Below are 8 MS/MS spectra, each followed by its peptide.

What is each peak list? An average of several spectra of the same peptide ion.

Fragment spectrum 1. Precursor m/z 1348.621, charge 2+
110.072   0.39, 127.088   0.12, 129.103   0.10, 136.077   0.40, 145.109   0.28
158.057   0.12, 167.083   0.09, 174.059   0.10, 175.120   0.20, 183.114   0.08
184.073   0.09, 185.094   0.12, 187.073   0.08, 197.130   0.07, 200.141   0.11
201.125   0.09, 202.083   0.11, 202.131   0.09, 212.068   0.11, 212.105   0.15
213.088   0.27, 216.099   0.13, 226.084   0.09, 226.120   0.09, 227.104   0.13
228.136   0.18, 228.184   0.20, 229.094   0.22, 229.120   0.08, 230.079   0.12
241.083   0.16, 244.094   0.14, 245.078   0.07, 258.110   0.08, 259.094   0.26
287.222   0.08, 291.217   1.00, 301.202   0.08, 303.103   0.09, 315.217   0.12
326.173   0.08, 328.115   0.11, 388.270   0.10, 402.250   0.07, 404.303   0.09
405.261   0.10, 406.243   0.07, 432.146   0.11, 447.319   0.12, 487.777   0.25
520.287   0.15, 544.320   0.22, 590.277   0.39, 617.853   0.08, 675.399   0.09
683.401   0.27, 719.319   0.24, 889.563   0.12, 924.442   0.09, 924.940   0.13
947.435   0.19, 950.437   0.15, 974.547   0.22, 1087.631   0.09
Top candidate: [iTRAQ4plex]-GIC[Carbamidomethyl]DELDASNLDWLGGSNDNDK[iTRAQ4plex] (strong)
Assignments:
m/z 291.217: y1
m/z 590.277: b4
m/z 145.109: intact tag
m/z 719.319: b5
m/z 947.435: b7
m/z 228.136: int(LGG)
m/z 950.437: y8
m/z 520.287: y3
m/z 315.217: b2
m/z 202.083: int(GGS)
m/z 184.073: int(GGS-18)
m/z 202.131: b1
m/z 287.222: a2
m/z 406.243: y2

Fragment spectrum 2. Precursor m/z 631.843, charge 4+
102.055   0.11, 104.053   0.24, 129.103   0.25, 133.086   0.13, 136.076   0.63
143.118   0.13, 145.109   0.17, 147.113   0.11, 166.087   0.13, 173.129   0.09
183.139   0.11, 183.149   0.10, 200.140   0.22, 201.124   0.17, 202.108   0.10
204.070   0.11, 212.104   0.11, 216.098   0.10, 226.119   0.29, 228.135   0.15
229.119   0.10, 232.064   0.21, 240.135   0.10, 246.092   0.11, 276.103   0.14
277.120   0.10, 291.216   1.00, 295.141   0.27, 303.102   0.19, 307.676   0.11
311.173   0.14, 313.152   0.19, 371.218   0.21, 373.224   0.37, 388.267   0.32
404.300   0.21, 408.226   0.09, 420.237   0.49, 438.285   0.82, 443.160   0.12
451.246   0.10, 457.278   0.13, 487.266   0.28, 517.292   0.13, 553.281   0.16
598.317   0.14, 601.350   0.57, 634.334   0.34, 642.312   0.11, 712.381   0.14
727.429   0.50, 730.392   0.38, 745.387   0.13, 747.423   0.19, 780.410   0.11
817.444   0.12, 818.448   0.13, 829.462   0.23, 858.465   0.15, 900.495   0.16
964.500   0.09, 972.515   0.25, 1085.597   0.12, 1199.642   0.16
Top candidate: [iTRAQ4plex]-FQPPLMNINPQSLAVEYFK[iTRAQ4plex] (very strong)
Assignments:
m/z 291.216: y1
m/z 438.285: y2
m/z 136.076: imm(Y)
m/z 601.350: y3
m/z 727.429: b5
m/z 420.237: b2
m/z 730.392: y4
m/z 226.119: int(QP)
m/z 295.141: int(PQS-18)
m/z 972.515: b7
m/z 104.053: imm(M)
m/z 829.462: y5
m/z 200.140: int(NI-28)
m/z 313.152: int(PQS)
m/z 145.109: intact tag
m/z 201.124: int(SL)
m/z 1199.642: b9
m/z 553.281: int(PPLMN)
m/z 900.495: y6
m/z 858.465: b6
m/z 228.135: int(NI)
m/z 712.381: y4-18
m/z 517.292: b3
m/z 1085.597: b8
m/z 102.055: imm(E)
m/z 246.092: int(MN)
m/z 212.104: int(NP)
m/z 229.119: int(VE)
m/z 216.098: int(QS)
m/z 173.129: int(SL-28)

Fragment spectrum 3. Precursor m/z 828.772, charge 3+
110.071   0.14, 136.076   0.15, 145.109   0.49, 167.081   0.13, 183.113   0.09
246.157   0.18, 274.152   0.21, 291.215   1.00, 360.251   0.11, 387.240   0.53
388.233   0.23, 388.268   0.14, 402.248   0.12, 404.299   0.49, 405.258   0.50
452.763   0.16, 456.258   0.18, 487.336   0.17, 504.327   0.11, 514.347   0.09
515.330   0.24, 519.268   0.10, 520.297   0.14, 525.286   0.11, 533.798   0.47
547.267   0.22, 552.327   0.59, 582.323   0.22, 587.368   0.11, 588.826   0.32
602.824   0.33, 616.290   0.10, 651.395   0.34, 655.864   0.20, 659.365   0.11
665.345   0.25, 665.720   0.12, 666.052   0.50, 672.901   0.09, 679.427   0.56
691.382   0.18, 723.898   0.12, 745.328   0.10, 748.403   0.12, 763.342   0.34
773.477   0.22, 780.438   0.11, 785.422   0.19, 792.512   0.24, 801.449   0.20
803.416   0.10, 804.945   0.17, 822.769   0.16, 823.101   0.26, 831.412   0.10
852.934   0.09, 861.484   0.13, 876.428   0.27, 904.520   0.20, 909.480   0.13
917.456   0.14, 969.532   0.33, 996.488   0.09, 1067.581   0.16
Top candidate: [iTRAQ4plex]-EIC[Carbamidomethyl]SELLNAK[iTRAQ4plex]EEEVFNK[iTRAQ4plex] (very strong)
Assignments:
m/z 291.215: y1
m/z 552.327: y3
m/z 387.240: b2
m/z 405.258: y2
m/z 145.109: intact tag
m/z 763.342: b5
m/z 651.395: y4
m/z 969.532: y14^2+
m/z 876.428: b6
m/z 823.101: parent-17^3+
m/z 388.233: y2-17
m/z 547.267: b3
m/z 274.152: b1
m/z 655.864: y8^2+
m/z 246.157: a1
m/z 691.382: y9^2+
m/z 804.945: y11^2+
m/z 822.769: parent-18^3+
m/z 917.456: b13^2+
m/z 861.484: y12^2+
m/z 909.480: y6
m/z 402.248: int(K[iTRAQ4plex]E)
m/z 748.403: y10^2+
m/z 723.898: b10^2+
m/z 780.438: y5
m/z 519.268: a3
m/z 745.328: b5-18
m/z 616.290: b4-18
m/z 852.934: b12^2+

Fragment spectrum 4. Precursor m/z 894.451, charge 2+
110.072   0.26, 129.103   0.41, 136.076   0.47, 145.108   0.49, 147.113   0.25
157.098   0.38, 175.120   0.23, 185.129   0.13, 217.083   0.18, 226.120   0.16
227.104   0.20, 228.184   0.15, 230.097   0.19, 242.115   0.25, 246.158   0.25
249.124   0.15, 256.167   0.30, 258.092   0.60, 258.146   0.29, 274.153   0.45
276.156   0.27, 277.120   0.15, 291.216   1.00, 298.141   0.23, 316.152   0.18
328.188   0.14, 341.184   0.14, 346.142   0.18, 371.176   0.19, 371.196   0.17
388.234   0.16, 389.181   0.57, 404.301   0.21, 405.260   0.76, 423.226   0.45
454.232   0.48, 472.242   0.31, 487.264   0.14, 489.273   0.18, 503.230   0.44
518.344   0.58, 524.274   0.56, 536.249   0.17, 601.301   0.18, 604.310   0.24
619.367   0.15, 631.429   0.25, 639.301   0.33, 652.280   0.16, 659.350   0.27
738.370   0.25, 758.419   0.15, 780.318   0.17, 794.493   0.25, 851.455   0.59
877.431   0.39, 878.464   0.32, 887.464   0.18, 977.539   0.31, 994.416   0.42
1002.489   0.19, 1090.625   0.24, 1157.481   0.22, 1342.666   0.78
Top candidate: [iTRAQ4plex]-EDFDEDVYIINK[iTRAQ4plex] (very strong)
Assignments:
m/z 291.216: y1
m/z 405.260: y2
m/z 518.344: y3
m/z 389.181: b2
m/z 145.108: intact tag
m/z 136.076: imm(Y)
m/z 274.153: b1
m/z 994.416: b7
m/z 631.429: y4
m/z 794.493: y5
m/z 246.158: a1
m/z 1157.481: b8
m/z 536.249: b3
m/z 780.318: b5
m/z 388.234: y2-17

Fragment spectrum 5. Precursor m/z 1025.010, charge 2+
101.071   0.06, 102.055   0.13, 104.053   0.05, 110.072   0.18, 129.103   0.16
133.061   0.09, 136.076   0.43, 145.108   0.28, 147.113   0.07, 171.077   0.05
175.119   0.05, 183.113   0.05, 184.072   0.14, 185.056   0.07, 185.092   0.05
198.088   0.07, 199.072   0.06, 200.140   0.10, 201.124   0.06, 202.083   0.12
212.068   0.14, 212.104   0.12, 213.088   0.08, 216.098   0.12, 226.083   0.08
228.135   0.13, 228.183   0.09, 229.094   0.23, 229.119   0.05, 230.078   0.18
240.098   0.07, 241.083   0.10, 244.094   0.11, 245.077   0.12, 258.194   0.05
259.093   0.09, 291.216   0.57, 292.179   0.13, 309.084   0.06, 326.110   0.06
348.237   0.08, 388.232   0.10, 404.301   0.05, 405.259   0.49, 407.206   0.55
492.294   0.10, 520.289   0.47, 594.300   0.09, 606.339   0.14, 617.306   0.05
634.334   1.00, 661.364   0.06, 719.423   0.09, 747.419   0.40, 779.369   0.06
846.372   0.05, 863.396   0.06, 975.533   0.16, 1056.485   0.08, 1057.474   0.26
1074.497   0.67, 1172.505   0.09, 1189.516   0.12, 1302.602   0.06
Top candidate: [iTRAQ4plex]-FDLNIIDPNNNDDNK[iTRAQ4plex] (very strong)
Assignments:
m/z 634.334: b4
m/z 1074.497: y8
m/z 291.216: y1
m/z 407.206: b2
m/z 405.259: y2
m/z 520.289: b3
m/z 747.419: b5
m/z 145.108: intact tag
m/z 1057.474: y8-17
m/z 229.094: int(NN)
m/z 230.078: int(ND)
m/z 975.533: b7
m/z 606.339: a4
m/z 228.135: int(LN)
m/z 292.179: b1
m/z 1189.516: y9
m/z 212.104: int(PN)
m/z 202.083: int(ND-28)
m/z 200.140: int(LN-28)
m/z 492.294: a3
m/z 388.232: y2-17
m/z 1172.505: y9-17
m/z 719.423: a5
m/z 1056.485: y8-18
m/z 213.088: int(DP)
m/z 201.124: int(DL-28)
m/z 1302.602: y10
m/z 863.396: y6
m/z 617.306: b4-17
m/z 846.372: y6-17
m/z 229.119: int(DL)
m/z 185.092: int(DP-28)

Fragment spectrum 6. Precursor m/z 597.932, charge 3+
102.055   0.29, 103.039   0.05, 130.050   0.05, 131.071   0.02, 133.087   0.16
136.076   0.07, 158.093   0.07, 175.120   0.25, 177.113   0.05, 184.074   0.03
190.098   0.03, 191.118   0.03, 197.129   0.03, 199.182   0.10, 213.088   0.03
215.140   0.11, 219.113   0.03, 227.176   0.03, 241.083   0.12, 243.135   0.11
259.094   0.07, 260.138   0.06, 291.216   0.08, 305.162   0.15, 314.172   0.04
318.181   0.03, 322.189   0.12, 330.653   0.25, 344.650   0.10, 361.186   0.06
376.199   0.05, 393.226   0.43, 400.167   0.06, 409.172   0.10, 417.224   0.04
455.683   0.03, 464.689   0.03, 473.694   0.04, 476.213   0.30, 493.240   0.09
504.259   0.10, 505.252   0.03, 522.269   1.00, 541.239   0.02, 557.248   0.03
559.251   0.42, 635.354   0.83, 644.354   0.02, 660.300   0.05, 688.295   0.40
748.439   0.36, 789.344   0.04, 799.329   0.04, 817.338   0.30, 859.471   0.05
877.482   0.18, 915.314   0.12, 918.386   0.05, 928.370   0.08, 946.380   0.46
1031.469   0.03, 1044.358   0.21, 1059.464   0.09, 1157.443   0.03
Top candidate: [iTRAQ4plex]-DTDT[Phospho]EEELIEAFR (very strong)
Assignments:
m/z 522.269: y4
m/z 635.354: y5
m/z 946.380: b7-98
m/z 393.226: y3
m/z 559.251: b4-98
m/z 688.295: b5-98
m/z 748.439: y6
m/z 817.338: b6-98
m/z 476.213: b3
m/z 102.055: imm(E)
m/z 175.120: y1
m/z 1044.358: b7
m/z 877.482: y7
m/z 305.162: y2-17
m/z 915.314: b6
m/z 322.189: y2
m/z 241.083: int(EE-18)
m/z 243.135: int(EL)
m/z 215.140: int(EL-28)
m/z 504.259: y4-18
m/z 199.182: int(LI-28)
m/z 1059.464: b8-98
m/z 259.094: int(EE)
m/z 158.093: y1-17
m/z 361.186: b2
m/z 260.138: b1
m/z 376.199: y3-17
m/z 859.471: y7-18
m/z 314.172: int(IEA)
m/z 1157.443: b8
m/z 227.176: int(LI)
m/z 191.118: int(AF-28)
m/z 318.181: y5^2+
m/z 219.113: int(AF)

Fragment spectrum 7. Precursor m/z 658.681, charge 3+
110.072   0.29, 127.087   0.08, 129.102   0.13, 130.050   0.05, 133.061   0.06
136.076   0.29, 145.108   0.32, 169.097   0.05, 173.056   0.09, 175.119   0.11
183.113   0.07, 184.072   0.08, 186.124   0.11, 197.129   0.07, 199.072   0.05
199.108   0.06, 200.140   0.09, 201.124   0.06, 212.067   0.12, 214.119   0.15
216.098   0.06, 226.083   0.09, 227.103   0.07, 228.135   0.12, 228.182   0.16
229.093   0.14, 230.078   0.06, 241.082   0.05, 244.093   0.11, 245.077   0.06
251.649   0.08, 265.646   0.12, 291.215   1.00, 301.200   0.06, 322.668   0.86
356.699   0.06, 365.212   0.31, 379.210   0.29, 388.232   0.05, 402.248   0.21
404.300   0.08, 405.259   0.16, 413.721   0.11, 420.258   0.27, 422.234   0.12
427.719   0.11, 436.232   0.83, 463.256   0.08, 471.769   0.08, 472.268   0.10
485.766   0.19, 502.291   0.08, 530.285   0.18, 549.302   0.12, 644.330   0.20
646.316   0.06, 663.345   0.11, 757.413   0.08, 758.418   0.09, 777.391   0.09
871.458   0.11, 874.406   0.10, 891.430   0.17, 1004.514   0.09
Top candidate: [iTRAQ4plex]-FTHNINVLNNNEEK[iTRAQ4plex] (very strong)
Assignments:
m/z 291.215: y1
m/z 322.668: b4^2+
m/z 436.232: b6^2+
m/z 145.108: intact tag
m/z 379.210: b5^2+
m/z 110.072: imm(H)
m/z 420.258: y2
m/z 402.248: y2-18
m/z 644.330: b4
m/z 485.766: b7^2+
m/z 530.285: b3
m/z 891.430: y6
m/z 214.119: int(NV)
m/z 229.093: int(NN)
m/z 228.135: int(NI)
m/z 549.302: y3
m/z 265.646: b3^2+
m/z 871.458: b6
m/z 186.124: int(NV-28)
m/z 427.719: b6-17^2+
m/z 663.345: y4
m/z 244.093: int(NE)
m/z 874.406: y6-17
m/z 226.083: int(NE-18)
m/z 1004.514: y7
m/z 777.391: y5
m/z 200.140: int(NI-28)
m/z 757.413: b5
m/z 502.291: a3
m/z 646.316: y4-17
m/z 216.098: int(NE-28)

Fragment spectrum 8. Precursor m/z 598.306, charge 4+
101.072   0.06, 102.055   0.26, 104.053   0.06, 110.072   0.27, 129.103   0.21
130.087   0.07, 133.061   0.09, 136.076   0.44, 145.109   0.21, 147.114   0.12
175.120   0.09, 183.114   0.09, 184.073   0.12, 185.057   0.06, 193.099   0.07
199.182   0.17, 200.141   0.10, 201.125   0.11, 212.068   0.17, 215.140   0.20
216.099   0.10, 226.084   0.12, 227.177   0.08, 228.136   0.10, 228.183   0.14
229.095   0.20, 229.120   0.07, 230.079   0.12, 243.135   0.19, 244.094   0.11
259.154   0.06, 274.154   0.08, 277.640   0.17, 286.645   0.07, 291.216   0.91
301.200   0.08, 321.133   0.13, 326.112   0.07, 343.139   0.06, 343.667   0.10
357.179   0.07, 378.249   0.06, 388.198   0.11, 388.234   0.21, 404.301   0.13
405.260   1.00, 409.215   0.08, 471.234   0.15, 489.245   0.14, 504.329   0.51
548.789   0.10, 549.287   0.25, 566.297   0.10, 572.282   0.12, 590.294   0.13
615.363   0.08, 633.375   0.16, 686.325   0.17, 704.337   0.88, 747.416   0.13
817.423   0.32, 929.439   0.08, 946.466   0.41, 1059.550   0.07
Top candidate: [iTRAQ4plex]-ENTTNIEIIENNNNEVNK[iTRAQ4plex] (very strong)
Assignments:
m/z 405.260: y2
m/z 291.216: y1
m/z 704.337: b5
m/z 504.329: y3
m/z 946.466: b7
m/z 817.423: b6
m/z 102.055: imm(E)
m/z 388.234: y2-17
m/z 145.109: intact tag
m/z 229.095: int(NN)
m/z 215.140: int(IE-28)
m/z 243.135: int(IE)
m/z 686.325: b5-18
m/z 199.182: int(II-28)
m/z 633.375: y4
m/z 471.234: b3-18
m/z 489.245: b3
m/z 747.416: y5
m/z 590.294: b4
m/z 572.282: b4-18
m/z 226.084: int(EN-18)
m/z 244.094: int(EN)
m/z 388.198: b2
m/z 201.125: int(EV-28)
m/z 216.099: int(NT)
m/z 228.136: int(NI)
m/z 200.141: int(NI-28)
m/z 615.363: y4-18
m/z 929.439: b7-17
m/z 227.177: int(II)
m/z 274.154: b1
m/z 357.179: int(NIE)
m/z 1059.550: b8
m/z 229.120: int(EV)
m/z 343.139: int(NNN)

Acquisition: Sample source (organism): Plasmodium falciparum. Ion dissociation was performed by HCD.